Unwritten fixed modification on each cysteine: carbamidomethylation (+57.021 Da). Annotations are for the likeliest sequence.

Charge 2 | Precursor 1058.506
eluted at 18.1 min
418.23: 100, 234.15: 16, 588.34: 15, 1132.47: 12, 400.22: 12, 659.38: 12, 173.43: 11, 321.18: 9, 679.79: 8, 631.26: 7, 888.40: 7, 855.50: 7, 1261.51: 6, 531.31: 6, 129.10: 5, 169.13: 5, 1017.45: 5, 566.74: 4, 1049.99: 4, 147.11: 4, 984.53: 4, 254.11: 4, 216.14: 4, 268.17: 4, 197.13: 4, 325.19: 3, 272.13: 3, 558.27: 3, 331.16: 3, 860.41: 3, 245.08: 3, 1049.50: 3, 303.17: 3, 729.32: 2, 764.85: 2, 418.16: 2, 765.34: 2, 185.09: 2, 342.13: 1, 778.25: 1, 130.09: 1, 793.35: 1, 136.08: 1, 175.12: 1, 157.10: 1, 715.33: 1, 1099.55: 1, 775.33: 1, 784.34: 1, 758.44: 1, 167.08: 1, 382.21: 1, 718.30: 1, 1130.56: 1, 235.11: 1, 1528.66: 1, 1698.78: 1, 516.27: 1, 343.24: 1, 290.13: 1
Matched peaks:
  147.11 y1 +K
  234.15 y2 +S
  321.18 y3 +S
  418.23 y4 +P
  531.31 y5 +L
  588.34 y6 +G
  659.38 y7 +A
  758.44 y8 +V
  855.50 y9 +P
  984.53 y10 +E
  1099.55 y11 +D
  558.27 b5
  718.30 b6 +C
  775.33 b7 +G
  888.40 b8 +I
  1017.45 b9 +E
  1132.47 b10 +D
  566.74 b10^2
  1261.51 b11 +E
  631.26 b11^2
  679.79 b12^2 +P
  729.32 b13^2 +V
  1528.66 b14 +A
  764.85 b14^2
  793.35 b15^2 +G
  1698.78 b16 +L
  129.10 y1-H2O
  130.09 y1-NH3
  216.14 y2-H2O
  303.17 y3-H2O
  400.22 y4-H2O
  784.34 b15-H2O^2
  860.41 a8
  1049.50 precursor-H2O^2
  1049.99 precursor-NH3^2
  157.10 internal PS-CO
  167.08 internal PS-H2O
  169.13 internal PV-CO
  185.09 internal PS
  197.13 internal PV
  245.08 internal ED
  254.11 internal PSS-H2O
  268.17 internal PVA
  272.13 internal PSS
  325.19 internal PVAG
  342.13 internal DEP
Ranked matches:
1. RGTNECGIEDEPVAGLPSSK | near certain, 99%
Modified residues: only the fixed ones
Formula: C86H142N26O34S
Theoretical neutral mass: 2114.9902 Da
Matched intensity: 91%
Cleavages seen: 15 of 19
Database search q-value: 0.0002
Precursor neutral mass: 2114.997 Da
Order taken from the database: R1-E5

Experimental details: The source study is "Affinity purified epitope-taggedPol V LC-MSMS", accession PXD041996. The sample comes from Arabidopsis thaliana. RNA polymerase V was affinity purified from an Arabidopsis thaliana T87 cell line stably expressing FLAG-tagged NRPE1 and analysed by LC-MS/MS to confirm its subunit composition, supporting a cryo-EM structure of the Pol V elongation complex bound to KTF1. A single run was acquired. Sample conditions: strain: T87 cell line; material: cultured cells; genotype: stably expressing 3xFLAG-10xHis-NRPE1 and GFP; extract: anti-FLAG affinity purified Pol V complex; medium: JPL3 medium. For digestion, trypsin was used. Acquisition: HCD on Q Exactive.